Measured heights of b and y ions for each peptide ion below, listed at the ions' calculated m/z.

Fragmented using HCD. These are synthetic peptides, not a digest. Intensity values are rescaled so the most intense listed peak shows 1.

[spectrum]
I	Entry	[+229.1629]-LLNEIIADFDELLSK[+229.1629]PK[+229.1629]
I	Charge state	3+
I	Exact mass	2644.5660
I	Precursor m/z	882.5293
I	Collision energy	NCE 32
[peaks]
343.254:0.66 b(1),
376.276:0.13 y(1),
415.797:0.02 y(3)(2+),
456.338:1.00 b(2),
459.313:0.05 y(4)(2+),
473.328:0.33 y(2),
515.855:0.04 y(5)(2+),
572.397:0.04 y(6)(2+),
636.918:0.10 y(7)(2+),
694.432:0.02 y(8)(2+),
699.424:0.13 b(4),
767.966:0.08 y(9)(2+),
812.508:0.16 b(5),
860.998:0.05 y(11)(2+),
917.618:0.12 y(4),
925.592:0.10 b(6),
974.082:0.02 y(13)(2+),
996.629:0.05 b(7),
1030.703:0.07 y(5),
1038.603:0.02 y(14)(2+),
1087.130:0.09 b(15)(2+),
1111.656:0.09 b(8),
1143.786:0.02 y(6),
1152.167:0.02 y(16)(2+),
1258.724:0.02 b(9),
1373.751:0.04 b(10),
1387.856:0.02 y(8),
1534.925:0.02 y(9),
1615.878:0.01 b(12),
1720.989:0.01 y(11)

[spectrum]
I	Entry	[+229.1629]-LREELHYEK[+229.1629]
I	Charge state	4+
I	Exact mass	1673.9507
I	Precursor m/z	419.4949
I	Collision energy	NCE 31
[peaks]
250.181:0.02 b(2)(2+),
314.703:0.02 b(3)(2+),
334.694:0.06 y(3)(2+),
336.533:0.11 b(6)(3+),
343.254:0.03 b(1),
376.276:0.58 y(1),
379.224:0.43 b(4)(2+),
390.887:0.02 b(7)(3+),
403.224:0.05 y(4)(2+),
433.901:0.05 b(8)(3+),
435.766:0.36 b(5)(2+),
459.766:0.03 y(5)(2+),
504.295:1.00 b(6)(2+),
505.318:0.71 y(2),
585.827:0.07 b(7)(2+),
588.809:0.01 y(7)(2+),
650.348:0.04 b(8)(2+),
668.382:0.23 y(3),
757.441:0.07 b(4),
870.525:0.13 b(5)

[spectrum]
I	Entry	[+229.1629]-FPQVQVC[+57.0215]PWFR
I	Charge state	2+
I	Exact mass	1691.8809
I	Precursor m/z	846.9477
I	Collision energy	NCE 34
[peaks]
175.119:0.14 y(1),
322.187:0.03 y(2),
377.239:1.00 b(1),
474.291:0.02 b(2),
508.267:0.01 y(3),
602.350:0.09 b(3),
605.319:0.11 y(4),
658.832:0.11 y(10)(2+),
701.418:0.07 b(4),
765.350:0.09 y(5),
829.477:0.10 b(5),
864.419:0.06 y(6),
928.545:0.07 b(6),
992.477:0.09 y(7),
1088.576:0.09 b(7),
1091.546:0.07 y(8),
1219.604:0.02 y(9),
1316.657:0.50 y(10),
1371.708:0.01 b(9),
1518.776:0.01 b(10)

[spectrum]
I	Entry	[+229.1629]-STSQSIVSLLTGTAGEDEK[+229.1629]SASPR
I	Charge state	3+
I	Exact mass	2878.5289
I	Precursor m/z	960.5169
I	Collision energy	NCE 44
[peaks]
175.119:0.20 y(1),
272.172:0.11 y(2),
317.202:0.17 b(1),
359.204:0.08 y(3),
418.250:0.18 b(2),
430.241:0.04 y(4),
502.290:0.07 y(7)(2+),
505.282:0.25 b(3),
517.273:0.06 y(5),
633.341:0.52 b(4),
720.373:1.00 b(5),
833.457:0.44 b(6),
874.531:0.08 y(6),
932.525:0.20 b(7),
1003.573:0.18 y(7),
1019.557:0.18 b(8),
1304.664:0.06 y(10),
1375.702:0.06 y(11),
1533.771:0.07 y(13),
1634.818:0.07 y(14),
1747.902:0.03 y(15)